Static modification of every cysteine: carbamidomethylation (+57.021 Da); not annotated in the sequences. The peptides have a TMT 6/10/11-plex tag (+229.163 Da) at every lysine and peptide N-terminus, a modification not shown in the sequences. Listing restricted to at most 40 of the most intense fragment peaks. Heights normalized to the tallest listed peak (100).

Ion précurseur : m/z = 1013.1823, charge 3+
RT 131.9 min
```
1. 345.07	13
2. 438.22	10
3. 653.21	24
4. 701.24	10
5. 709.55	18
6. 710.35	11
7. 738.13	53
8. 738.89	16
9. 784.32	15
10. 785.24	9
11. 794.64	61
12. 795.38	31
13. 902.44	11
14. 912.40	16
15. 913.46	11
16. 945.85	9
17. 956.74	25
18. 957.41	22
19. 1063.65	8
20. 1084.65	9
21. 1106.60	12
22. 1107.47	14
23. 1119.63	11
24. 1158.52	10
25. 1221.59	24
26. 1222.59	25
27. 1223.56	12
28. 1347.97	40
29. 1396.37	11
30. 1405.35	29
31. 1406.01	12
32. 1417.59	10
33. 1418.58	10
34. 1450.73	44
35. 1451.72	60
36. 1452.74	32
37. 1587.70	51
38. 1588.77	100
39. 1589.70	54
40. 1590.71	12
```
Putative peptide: EAMQQADDWLGIPQVITPEEIVDPN (0.60) or something unlisted (0.40)
Neutral mass: 3036.525 Da
Labelled peaks:
345.07: y3
912.40: y8
1450.73: y13
1417.59: b10
738.13: b11++
1587.70: b12
794.64: b12++
956.74: b15++
1063.65: b17++
913.46: y8 13C
1418.58: b10 13C

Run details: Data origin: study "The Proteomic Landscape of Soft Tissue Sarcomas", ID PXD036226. Organism of origin: Homo sapiens. The sample: material: formalin-fixed paraffin-embedded tumour tissue; clinical group: soft tissue sarcoma; mixed: 10 sarcoma patient samples plus pooled reference; fraction: high-pH fraction 05. The digest was prepared with trypsin. Setup: Orbitrap Fusion Lumos, CID. Fragment masses are of low resolution, good to about 0.5 m/z.